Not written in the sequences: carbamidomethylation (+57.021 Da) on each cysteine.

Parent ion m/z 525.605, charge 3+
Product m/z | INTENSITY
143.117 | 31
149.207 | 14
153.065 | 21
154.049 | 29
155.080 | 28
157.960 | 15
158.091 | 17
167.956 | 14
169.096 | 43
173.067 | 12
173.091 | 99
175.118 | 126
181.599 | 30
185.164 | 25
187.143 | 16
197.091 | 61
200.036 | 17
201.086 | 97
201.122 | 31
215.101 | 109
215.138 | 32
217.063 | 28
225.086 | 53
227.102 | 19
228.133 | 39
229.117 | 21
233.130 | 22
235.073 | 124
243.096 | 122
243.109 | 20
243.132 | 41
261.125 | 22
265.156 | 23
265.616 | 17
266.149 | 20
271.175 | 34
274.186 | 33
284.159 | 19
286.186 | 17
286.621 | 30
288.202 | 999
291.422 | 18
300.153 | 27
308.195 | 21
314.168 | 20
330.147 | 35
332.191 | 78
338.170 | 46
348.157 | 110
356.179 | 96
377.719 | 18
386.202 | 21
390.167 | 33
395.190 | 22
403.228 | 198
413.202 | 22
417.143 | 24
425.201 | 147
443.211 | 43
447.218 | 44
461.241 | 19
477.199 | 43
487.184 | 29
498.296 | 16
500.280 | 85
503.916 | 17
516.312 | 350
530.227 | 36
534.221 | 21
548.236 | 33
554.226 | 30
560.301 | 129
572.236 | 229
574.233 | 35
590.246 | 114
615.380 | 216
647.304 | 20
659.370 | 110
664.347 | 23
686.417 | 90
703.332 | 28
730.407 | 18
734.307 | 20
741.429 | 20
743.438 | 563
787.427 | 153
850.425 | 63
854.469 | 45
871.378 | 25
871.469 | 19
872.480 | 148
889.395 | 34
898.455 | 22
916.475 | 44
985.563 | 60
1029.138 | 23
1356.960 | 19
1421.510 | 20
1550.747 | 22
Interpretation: [+42.0106]-AEISM[+15.9949]LEGAVLDIR
Conf.: 0.85
Modified residues: acetylation on the N-terminus and oxidation on M5; Share of listed intensity explained: 70%; Bond coverage: 12 of 13; Protein: Glutathione S-transferase class-mu 26 kDa isozyme (P08515); Position in protein: 90-103; Precursor neutral mass: 1573.793 Da
Peaks accounted for:
- 158.091: y1-NH3
- 175.118: y1
- 201.122: int IS
- 215.101: a2
- 215.138: int EI-CO
- 217.063: int SM[+15.9949]-H2O
- 225.086: b2-H2O
- 228.133: int GAV
- 229.117: int LD
- 233.130: int M[+15.9949]L-CO
- 235.073: int SM[+15.9949]
- 243.096: b2
- 243.132: int EI
- 261.125: int M[+15.9949]L
- 271.175: y2-NH3
- 288.202: y2
- 300.153: int LEG
- 308.195: y5++
- 330.147: int ISM[+15.9949]-H2O
- 338.170: b3-H2O
- 348.157: int ISM[+15.9949]
- 356.179: b3
- 386.202: y3-NH3
- 390.167: int M[+15.9949]LE
- 403.228: y3
- 425.201: b4-H2O
- 443.211: b4
- 461.241: int ISM[+15.9949]L
- 477.199: int EISM[+15.9949]
- 498.296: y4-H2O
- 516.312: y4
- 572.236: b5-H2O
- 590.246: b5
- 615.380: y5
- 686.417: y6
- 703.332: b6
- 743.438: y7
- 854.469: y8-H2O
- 871.378: b8-H2O
- 872.480: y8
- 889.395: b8
- 985.563: y9

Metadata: The sample was prepared from Mus musculus. Sample conditions: material: neutrophils; treatment: fMLP; bait GST-Rac1-G15A; extract: GST-Rac1-G15A pull-down, high-pH reversed-phase fractions. Digestion of the proteins employed trypsin. The spectra come from Orbitrap Fusion Lumos, and fragmentation was by HCD.